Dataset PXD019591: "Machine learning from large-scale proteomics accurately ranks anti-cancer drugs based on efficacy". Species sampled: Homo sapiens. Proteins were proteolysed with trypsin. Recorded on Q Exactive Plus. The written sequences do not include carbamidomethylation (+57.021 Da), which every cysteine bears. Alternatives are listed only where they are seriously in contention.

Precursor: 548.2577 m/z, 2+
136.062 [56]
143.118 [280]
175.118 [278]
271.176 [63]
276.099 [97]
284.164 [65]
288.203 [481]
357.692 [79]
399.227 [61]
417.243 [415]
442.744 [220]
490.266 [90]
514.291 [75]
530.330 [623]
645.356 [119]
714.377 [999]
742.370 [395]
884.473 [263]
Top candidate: [Acetyl]-AGLS[Phospho]DLELR
Confidence: 99%
Modified residues: acetylation on the N-terminus and phosphorylation on S4 | Molecular formula: C43H75N12O19P | Error: -0.1 ppm | Share of listed intensity explained: 77% | Source protein: LEM domain-containing protein 2 (LEMD2, Q8NC56) | Location: 2-10 | Protein's organism: Homo sapiens | Precursor neutral mass: 1094.501 Da | Order not fixed by the main ion series: A1-L3
Ion assignments:
y1+: 175.118
y2+: 288.203
y3+: 417.243
y4+: 530.330
y5+: 645.356
b3+: 284.164
y2-NH3+: 271.176
y6-H3PO4+: 714.377
y6-H3PO4++: 357.692
y8-H3PO4+: 884.473
y8-H3PO4++: 442.744